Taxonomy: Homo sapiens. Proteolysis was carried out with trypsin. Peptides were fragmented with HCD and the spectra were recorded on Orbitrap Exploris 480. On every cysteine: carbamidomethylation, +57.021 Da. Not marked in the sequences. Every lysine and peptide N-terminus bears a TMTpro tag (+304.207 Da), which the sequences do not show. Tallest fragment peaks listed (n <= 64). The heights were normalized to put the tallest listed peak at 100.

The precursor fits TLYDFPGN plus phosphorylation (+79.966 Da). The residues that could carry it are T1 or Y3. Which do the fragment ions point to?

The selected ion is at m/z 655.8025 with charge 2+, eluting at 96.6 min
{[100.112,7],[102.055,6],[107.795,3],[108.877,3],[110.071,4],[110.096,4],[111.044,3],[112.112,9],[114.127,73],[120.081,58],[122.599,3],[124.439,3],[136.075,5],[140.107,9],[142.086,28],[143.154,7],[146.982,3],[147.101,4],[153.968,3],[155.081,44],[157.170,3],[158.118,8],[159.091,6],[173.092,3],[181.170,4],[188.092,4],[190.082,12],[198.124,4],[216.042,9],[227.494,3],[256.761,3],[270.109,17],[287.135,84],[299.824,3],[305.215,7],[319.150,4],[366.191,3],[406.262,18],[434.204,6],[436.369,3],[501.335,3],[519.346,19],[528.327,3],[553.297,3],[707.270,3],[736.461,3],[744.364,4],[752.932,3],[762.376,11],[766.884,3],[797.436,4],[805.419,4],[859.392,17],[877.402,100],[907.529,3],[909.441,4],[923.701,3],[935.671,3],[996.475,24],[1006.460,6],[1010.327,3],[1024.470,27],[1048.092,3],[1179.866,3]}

The modification is assigned to Y3: TLY(ph)DFPGN. Judged by b1+ at 406.262 and b2+ at 519.346, the fit is to Y3 and not to T1.

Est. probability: 99%
Matched peaks:
  120.081 imm(F)
  136.075 imm(Y)
  155.081 internal PG
  190.082 y2+
  216.042 imm(Y(ph))
  270.109 y3-NH3+
  287.135 y3+
  305.215 intact tag
  406.262 b1+
  434.204 y4+
  501.335 b2-H2O+
  519.346 b2+
  744.364 b3-H2O+
  762.376 b3+
  859.392 b4-H2O+
  877.402 b4+
  996.475 a5+
  1006.460 b5-H2O+
  1024.470 b5+